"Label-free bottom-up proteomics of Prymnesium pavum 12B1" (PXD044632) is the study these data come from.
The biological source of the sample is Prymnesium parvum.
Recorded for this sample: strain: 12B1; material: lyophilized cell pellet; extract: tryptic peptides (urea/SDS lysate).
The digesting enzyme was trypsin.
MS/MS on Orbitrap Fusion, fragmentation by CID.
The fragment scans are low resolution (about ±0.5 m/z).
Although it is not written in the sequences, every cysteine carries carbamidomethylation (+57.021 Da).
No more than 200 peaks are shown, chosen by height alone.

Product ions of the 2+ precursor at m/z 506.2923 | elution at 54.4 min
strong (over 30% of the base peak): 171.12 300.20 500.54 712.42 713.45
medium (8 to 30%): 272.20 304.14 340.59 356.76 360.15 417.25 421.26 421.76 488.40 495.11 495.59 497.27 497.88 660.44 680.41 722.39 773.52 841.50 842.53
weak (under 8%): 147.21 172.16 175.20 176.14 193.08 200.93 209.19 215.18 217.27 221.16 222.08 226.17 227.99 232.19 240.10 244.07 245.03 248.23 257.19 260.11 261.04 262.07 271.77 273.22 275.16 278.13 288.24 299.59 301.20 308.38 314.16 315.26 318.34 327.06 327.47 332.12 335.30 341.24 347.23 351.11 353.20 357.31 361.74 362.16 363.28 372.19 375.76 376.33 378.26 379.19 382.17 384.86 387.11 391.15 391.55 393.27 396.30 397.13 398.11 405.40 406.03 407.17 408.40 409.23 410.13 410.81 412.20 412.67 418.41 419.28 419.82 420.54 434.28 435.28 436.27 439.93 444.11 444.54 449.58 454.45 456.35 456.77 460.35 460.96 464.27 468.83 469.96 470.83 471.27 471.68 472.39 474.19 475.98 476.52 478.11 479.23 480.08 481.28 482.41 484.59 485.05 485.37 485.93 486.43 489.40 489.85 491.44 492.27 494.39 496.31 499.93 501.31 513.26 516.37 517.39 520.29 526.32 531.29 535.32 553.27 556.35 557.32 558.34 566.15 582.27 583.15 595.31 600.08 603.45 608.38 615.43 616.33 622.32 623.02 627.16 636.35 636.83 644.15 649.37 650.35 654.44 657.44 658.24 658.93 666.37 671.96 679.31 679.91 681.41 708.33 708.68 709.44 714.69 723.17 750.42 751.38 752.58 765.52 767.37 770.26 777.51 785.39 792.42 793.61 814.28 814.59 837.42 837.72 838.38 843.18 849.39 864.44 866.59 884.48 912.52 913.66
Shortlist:
- VAEPVVLER, probability 0.99
Error: -5.9 ppm
Matched intensity: 42%
Bonds covered: 8 of 8
Stretches of unproven order: none
Explained peaks: b2 171.12; y1 175.20; a3 272.20; b3 300.20; y2 304.14; y6++ 356.76; b4-H2O 379.19; b4 397.13; b4 isotope 398.11; y3 417.25; y3 isotope 418.41; y7++ 421.26; precursor-H2O++ 497.27; y4 516.37; y4 isotope 517.39; b6 595.31; y5 615.43; y5 isotope 616.33; a7 680.41; y6 712.42; y6 isotope 713.45; b8 837.42; y7 841.50; y7 isotope 842.53; y8 912.52; y8 isotope 913.66